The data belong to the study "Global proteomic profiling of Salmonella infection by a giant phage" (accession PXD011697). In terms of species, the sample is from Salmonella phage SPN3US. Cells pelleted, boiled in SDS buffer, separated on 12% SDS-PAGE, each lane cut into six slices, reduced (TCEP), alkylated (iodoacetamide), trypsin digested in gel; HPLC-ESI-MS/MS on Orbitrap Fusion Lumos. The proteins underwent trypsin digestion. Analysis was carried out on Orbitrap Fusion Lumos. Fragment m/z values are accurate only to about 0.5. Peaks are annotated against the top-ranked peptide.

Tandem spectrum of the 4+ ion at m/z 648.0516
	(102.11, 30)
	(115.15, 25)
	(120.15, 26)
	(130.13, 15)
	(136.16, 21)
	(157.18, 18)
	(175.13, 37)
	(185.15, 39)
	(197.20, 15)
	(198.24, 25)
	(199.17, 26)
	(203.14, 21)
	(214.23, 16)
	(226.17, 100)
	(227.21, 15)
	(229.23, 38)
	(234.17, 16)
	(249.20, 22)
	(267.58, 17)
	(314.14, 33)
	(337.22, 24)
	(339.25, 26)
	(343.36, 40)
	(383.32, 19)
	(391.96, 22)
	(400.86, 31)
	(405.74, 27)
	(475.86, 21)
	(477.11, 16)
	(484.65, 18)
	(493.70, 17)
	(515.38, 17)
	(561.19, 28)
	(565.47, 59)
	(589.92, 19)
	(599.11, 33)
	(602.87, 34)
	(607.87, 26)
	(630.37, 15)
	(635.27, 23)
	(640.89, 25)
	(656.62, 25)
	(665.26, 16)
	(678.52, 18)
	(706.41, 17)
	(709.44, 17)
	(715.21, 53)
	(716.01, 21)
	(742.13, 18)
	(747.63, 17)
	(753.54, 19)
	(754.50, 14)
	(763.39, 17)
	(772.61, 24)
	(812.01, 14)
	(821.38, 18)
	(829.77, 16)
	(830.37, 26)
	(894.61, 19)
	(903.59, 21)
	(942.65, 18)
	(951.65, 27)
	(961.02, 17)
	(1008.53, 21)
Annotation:
| m/z | ion |
|---|---|
| 715.21 | y12^2 |
| 343.36 | y5^2 |
| 185.15 | b2-18 |
| 175.13 | y1 |
| 602.87 | y15^3 |
| 314.14 | b3-18 |
| 400.86 | y6^2 |
| 102.11 | b2^2 |
| 120.15 | immonium F |
| 830.37 | y14^2 |
| 607.87 | y10^2 |
| 640.89 | y16^3 |
| 772.61 | y13^2 |
| 203.14 | b2 |
| 903.59 | y15^2 |
| 753.54 | y19^3 |
| 157.18 | y1-18 |
| 477.11 | y12^3 |
| 665.26 | y11^2 |
Proposed sequence: DSEPQINFDDVDLDADDRRPTR [secure, 99%]
Modifications: none
Elemental formula: C106H165N33O43
Error: +1.3 ppm
Bond coverage: 12 of 21
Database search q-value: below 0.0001